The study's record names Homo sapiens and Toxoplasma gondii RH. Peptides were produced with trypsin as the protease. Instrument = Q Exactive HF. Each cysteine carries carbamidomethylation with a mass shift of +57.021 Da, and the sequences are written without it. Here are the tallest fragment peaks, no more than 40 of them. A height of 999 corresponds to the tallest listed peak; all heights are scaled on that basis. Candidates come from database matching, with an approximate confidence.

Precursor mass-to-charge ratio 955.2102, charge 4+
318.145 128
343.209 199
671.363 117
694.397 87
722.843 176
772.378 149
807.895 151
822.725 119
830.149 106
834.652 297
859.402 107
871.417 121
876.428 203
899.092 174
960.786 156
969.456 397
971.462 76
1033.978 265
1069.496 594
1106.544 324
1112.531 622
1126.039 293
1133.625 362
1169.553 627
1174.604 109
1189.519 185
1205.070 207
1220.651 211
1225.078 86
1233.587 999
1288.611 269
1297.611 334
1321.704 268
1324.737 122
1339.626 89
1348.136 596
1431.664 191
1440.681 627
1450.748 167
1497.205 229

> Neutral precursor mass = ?
The m/z less the proton mass (1.00728), all multiplied by 4, is 3816.812 Da.

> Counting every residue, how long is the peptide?
Residues: 38.

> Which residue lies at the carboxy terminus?
Arginine (R)

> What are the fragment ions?
y3	343.209
y6	671.363
y9	971.462
y14^2+	722.843
y15^2+	772.378
y16^2+	807.895
y17^2+	876.428
y19^2+	969.456
y20^2+	1033.978
y21^2+	1069.496
y22^2+	1126.039
y23^2+	1169.553
y24^2+	1205.070
y25^2+	1233.587
y25^3+	822.725
y26^2+	1297.611
y27^2+	1348.136
y27^3+	899.092
y29^2+	1440.681
y29^3+	960.786
y30^2+	1497.205
y34^3+	1112.531
y35^4+	871.417
y25-NH3^2+	1225.078
y26-H2O^2+	1288.611
y27-NH3^2+	1339.626
y29-H2O^2+	1431.664
b3-H2O	318.145

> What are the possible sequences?
TSFFPSASLGQTQGASLAEGEHAVGSSLEQGDGRDPAR
How sure: 99%
Alternative assignments: none in contention